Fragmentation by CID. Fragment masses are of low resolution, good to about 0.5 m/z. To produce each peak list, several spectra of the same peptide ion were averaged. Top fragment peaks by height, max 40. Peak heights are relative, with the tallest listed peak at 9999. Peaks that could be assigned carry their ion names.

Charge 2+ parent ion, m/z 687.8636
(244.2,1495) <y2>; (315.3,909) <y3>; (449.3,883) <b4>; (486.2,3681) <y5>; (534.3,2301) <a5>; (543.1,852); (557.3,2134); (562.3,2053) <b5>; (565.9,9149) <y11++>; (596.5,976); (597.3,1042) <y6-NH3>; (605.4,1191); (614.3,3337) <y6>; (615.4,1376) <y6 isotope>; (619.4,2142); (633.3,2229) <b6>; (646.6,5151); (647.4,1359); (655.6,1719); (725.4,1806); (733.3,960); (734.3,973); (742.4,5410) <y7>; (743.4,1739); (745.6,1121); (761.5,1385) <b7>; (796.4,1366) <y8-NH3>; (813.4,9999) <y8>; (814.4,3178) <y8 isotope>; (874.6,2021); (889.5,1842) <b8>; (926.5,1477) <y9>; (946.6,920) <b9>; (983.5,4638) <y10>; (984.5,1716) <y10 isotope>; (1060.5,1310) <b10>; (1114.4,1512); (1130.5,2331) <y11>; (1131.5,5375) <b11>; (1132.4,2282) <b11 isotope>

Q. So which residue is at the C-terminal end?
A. K (lysine).

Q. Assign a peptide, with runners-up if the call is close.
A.
#1 MLFGLAQQGNAPK, probability 99%

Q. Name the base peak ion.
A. The ion observed at m/z 813.4 is y8. It represents the last 8 residues (AQQGNAPK), charge 1+.